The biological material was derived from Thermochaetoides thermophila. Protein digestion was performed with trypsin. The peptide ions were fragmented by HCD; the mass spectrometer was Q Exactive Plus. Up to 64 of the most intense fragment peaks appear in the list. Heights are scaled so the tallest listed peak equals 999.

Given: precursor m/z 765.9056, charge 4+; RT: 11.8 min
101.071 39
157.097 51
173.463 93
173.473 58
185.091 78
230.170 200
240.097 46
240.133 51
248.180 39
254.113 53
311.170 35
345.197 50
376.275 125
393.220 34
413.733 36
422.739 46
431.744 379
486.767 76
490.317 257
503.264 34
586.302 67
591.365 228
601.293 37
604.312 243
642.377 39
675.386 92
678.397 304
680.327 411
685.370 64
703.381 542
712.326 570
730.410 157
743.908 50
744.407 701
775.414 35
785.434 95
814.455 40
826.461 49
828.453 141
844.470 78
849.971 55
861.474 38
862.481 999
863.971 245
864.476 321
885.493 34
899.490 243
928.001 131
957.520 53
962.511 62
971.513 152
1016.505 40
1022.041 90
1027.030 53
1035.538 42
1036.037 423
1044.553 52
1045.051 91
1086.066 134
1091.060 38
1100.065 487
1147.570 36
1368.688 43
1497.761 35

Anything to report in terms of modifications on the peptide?
Yes. Modification(s): a TMT 6/10/11-plex tag on the N-terminus, a TMT 6/10/11-plex tag on K10 and a TMT 6/10/11-plex tag on K24.

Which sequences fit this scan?
1. [TMT6plex]-DGTTVPSENK[TMT6plex]PAAAGSEQPSSTNK[TMT6plex] 99%

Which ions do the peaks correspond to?
y6 at 862.48, b10^2 at 744.41, b5 at 703.38, b18^2 at 1100.07, b17^2 at 1036.04, y6^2 at 431.74, b13^2 isotope at 864.48, y4 at 678.40, y2 at 490.32, b13^2 at 863.97, b14^2 at 899.49, b4 at 604.31, y3 at 591.37, cleaved tag at 230.17, b16^2 at 971.51, b12^2 at 828.45, b15^2 at 928.00, y1 at 376.28, internal PSENK[TMT6plex] at 785.43, a5 at 675.39, internal PS at 185.09, y6-H2O at 844.47, y7-H2O^2 at 486.77, b4-H2O at 586.30, b5-H2O at 685.37, b16-H2O^2 at 962.51, y15-NH3^2 at 957.52, b17-H2O^2 at 1027.03, internal PAA at 240.13, internal PS-CO at 157.10, b1 at 345.20, y6-H2O^2 at 422.74, b8 at 1016.51, Imm-Q at 101.07, b18-H2O^2 at 1091.06, internal PAAA at 311.17, b3 at 503.26

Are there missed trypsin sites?
Zero.

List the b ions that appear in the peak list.
b1, b3, b4, b5, b8, b10, b12, b13, b14, b15, b16, b17 and b18.

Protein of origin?
Alpha-1,2-mannosyltransferase-like protein (CTHT_0037130, G0S7Q1, Chaetomium thermophilum), residues 46 to 69.

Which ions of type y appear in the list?
y1, y2, y3, y4 and y6.